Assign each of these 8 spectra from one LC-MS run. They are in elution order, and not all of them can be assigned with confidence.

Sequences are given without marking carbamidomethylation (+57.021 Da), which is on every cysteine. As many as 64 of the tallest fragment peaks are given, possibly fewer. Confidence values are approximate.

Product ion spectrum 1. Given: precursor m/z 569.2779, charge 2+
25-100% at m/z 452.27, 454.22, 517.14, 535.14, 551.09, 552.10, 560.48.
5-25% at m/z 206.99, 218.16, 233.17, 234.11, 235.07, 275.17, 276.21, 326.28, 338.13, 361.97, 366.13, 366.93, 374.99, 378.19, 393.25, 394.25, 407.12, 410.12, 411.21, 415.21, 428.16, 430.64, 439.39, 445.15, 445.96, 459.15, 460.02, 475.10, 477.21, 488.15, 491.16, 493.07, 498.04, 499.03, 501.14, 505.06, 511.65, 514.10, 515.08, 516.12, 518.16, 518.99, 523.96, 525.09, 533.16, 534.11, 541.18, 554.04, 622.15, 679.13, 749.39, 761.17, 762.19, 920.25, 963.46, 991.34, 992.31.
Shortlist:
1) EMKEDGTLSK, 0.55
Annotation:
a2 233.17
y2 234.11
y8++ 439.39
y5-NH3 488.15
b4-NH3 501.14
y5 or y9++ 505.06
precursor-H2O++ 560.48
y7 749.39
b9 991.34
b9 isotope 992.31

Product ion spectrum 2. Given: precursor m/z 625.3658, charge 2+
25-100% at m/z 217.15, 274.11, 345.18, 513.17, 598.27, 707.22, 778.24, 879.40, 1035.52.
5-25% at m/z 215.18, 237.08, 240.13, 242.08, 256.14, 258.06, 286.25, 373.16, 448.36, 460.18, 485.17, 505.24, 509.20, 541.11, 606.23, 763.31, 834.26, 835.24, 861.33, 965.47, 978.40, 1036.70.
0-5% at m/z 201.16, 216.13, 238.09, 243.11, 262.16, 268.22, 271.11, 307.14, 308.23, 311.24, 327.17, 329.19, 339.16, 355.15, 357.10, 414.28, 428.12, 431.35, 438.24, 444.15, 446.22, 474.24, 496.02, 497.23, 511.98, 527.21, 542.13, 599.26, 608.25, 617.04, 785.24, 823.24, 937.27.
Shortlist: unassigned

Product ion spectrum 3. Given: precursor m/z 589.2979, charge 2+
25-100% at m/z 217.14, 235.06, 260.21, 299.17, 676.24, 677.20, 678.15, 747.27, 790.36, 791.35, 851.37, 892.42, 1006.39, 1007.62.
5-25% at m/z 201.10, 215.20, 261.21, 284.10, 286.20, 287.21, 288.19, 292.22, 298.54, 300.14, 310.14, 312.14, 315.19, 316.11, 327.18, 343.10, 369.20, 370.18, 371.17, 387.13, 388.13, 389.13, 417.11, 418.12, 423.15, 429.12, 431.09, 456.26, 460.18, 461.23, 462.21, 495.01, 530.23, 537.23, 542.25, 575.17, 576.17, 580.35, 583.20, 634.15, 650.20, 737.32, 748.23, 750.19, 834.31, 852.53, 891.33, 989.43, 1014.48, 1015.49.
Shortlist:
1) YYNSLNLYK, 0.95
Monoisotopic mass: 1176.5815 Da; Intensity explained: 26%; Bonds covered: 6 of 8; Protein match: ESX secretion system protein YueB (yueB, O32101); Position in protein: 672-680
Annotation:
a2 299.17
y2 310.14
b2 327.18
y6++ 369.20
y3 or b3-H2O 423.15
y4 537.23
precursor-H2O++ 580.35
y5 650.20
y6 737.32
y7 851.37
y7 isotope 852.53
y8 1014.48
y8 isotope 1015.49

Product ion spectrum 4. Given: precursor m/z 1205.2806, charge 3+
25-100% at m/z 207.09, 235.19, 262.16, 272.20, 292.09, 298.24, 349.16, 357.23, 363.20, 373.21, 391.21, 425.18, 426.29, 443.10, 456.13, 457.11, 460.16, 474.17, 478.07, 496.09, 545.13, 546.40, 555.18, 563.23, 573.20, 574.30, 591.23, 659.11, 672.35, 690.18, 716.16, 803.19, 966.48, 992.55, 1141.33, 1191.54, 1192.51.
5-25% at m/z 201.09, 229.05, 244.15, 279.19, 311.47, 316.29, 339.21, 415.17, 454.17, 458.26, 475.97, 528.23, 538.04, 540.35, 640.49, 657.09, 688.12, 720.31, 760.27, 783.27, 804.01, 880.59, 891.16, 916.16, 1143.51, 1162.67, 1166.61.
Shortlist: none found

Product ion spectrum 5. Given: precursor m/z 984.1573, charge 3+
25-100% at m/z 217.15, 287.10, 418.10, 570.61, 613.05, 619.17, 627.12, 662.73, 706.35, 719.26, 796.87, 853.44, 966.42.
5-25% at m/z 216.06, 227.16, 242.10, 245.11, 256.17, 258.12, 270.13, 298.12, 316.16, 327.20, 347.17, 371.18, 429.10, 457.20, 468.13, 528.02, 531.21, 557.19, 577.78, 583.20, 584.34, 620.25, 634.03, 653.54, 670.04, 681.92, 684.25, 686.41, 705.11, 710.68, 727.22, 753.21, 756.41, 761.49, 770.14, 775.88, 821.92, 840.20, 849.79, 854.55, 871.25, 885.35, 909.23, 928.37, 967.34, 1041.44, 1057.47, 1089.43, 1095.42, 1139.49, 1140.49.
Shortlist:
1) LNSGDEQLSLPFALQELEIFSPCTNK, 0.60
Annotation:
a3 287.10
b3-NH3 298.12
y5 619.17
y5 isotope 620.25
y6 706.35
b7-NH3 727.22
y7 853.44
y7 isotope 854.55
b17++ 928.37
y8 966.42
y8 isotope 967.34
b10 1057.47
y9 1095.42

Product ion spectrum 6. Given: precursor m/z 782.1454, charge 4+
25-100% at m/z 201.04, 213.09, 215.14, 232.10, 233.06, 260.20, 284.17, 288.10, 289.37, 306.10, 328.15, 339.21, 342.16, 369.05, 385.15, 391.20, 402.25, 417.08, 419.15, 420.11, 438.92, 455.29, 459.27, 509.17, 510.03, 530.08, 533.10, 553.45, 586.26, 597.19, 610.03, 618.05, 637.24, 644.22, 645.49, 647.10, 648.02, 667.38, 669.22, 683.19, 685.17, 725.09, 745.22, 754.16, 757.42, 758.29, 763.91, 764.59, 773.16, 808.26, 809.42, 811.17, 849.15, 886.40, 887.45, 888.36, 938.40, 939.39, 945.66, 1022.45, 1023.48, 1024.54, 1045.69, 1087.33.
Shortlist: no peptide assigned

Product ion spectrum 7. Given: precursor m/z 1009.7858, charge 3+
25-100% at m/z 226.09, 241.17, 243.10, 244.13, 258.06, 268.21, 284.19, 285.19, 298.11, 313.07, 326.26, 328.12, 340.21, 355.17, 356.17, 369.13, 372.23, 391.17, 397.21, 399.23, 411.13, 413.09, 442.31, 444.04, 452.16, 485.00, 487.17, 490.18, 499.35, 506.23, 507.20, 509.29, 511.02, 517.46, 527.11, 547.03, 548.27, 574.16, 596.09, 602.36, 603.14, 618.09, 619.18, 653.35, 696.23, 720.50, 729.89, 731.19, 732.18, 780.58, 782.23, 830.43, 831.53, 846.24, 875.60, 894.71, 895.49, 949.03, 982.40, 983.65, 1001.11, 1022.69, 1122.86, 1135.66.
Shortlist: not identified

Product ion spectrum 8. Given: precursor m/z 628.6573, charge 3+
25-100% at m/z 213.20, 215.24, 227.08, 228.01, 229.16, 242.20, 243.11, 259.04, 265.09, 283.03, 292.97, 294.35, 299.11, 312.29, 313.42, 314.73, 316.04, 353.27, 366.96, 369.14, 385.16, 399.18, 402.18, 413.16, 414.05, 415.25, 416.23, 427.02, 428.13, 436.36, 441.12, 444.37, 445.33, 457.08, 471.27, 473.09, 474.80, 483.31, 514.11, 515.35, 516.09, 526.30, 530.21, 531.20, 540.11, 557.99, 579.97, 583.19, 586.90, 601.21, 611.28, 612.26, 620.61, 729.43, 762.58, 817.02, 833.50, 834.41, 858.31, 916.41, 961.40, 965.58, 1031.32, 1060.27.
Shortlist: no reliable match

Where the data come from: The sample under study is from Bacillus subtilis subsp. subtilis NCIB 3610 = ATCC 6051 = DSM 10. Sample details: strain: NCIB 3610; material: pellicle biofilm cells; time: 28 h. Cleavage enzyme: trypsin. Note that fragmentation was by HCD. Low-resolution MS/MS; allow 0.5 m/z on fragment masses.